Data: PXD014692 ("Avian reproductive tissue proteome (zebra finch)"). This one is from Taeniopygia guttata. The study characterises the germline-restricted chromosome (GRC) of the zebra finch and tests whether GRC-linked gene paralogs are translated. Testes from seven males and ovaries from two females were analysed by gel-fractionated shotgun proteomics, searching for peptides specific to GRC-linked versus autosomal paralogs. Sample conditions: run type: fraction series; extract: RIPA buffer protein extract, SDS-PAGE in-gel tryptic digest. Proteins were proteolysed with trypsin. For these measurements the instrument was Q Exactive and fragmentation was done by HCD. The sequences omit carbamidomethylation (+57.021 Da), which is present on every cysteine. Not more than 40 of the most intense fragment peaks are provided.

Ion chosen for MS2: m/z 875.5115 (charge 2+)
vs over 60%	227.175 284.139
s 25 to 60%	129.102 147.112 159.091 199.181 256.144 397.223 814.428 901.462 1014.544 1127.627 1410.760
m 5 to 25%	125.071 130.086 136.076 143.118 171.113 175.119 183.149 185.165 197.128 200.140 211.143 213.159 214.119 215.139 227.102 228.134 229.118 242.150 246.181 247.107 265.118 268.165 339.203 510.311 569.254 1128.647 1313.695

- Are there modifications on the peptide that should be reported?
  None.

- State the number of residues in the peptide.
  Its length is 15 residues.

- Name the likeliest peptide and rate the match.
  ILIPWLLSPENLDVK
Confidence: 99%

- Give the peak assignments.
  129.102 is y1-H2O | 130.086 is y1-NH3 | 147.112 is y1 | 159.091 is imm W | 183.149 is IP-CO internal | 199.181 is a2 | 200.140 is NL-CO internal | 211.143 is IP internal | 227.102 is PE internal | 227.175 is b2 | 228.134 is NL internal | 229.118 is LD internal | 246.181 is y2 | 256.144 is PW-CO internal | 284.139 is PW internal | 397.223 is IPW internal | 569.254 is PENLD internal | 814.428 is y7 | 901.462 is y8 | 1014.544 is y9 | 1127.627 is y10 | 1313.695 is y11 | 1410.760 is y12

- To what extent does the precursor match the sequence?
  The calculated value is m/z 875.5111, and the resulting error is +0.5 ppm.

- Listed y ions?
  y1, y2, y7, y8, y9, y10, y11 and y12.

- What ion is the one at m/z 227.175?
  m/z 227.175 is due to b2, that is, the first 2 residues (IL), charge 1+.

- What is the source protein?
  Atlastin-1 (ATL1, H0ZSF5), residues 299 to 313.